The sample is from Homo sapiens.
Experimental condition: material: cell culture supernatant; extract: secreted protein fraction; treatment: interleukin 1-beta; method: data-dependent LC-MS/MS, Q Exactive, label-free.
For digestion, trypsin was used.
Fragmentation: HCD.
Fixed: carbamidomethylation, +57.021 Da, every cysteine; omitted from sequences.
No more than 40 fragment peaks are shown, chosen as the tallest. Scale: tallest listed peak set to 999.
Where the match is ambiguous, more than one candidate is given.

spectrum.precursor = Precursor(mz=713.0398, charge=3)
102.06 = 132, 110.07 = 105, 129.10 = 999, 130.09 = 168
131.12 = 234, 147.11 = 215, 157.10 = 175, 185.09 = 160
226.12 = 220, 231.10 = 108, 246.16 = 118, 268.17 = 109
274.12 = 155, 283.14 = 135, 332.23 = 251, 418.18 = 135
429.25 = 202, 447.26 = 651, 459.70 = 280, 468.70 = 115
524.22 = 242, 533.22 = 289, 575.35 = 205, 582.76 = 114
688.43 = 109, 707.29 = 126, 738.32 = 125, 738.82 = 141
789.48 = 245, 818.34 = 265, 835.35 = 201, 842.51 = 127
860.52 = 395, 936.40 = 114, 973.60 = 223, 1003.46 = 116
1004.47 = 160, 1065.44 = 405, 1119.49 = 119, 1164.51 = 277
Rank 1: SPGPHCAQTEVIATLKN(deam)GKK (99%)
Modifications: deamidation on N17
Precursor error: -1.0 ppm
Intensity explained: 78%
Cleavages seen: 13 of 19
Neutral mass: 2136.098 Da
Order not shown by the fragments: S1-P2, G3-A7, G18-K19
Labelled peaks:
102.06 = 132 "imm. E", 110.07 = 105 "imm. H", 129.10 = 999 "y1-H2O", 130.09 = 168 "y1-NH3"
131.12 = 234 "?", 147.11 = 215 "y1", 157.10 = 175 "a2", 185.09 = 160 "b2"
226.12 = 220 "?", 231.10 = 108 "internal-TE", 246.16 = 118 "?", 268.17 = 109 "?"
274.12 = 155 "?", 283.14 = 135 "?", 332.23 = 251 "y3", 418.18 = 135 "b8²⁺"
429.25 = 202 "y4-H2O", 447.26 = 651 "y4", 459.70 = 280 "b9-H2O²⁺", 468.70 = 115 "b9²⁺"
524.22 = 242 "b10-H2O²⁺", 533.22 = 289 "b10²⁺", 575.35 = 205 "y5", 582.76 = 114 "b11²⁺"
688.43 = 109 "y6", 707.29 = 126 "b7", 738.32 = 125 "?", 738.82 = 141 "?"
789.48 = 245 "y7", 818.34 = 265 "?", 835.35 = 201 "b8", 842.51 = 127 "y8-H2O"
860.52 = 395 "y8", 936.40 = 114 "b9", 973.60 = 223 "y9", 1003.46 = 116 "?"
1004.47 = 160 "?", 1065.44 = 405 "b10", 1119.49 = 119 "?", 1164.51 = 277 "b11"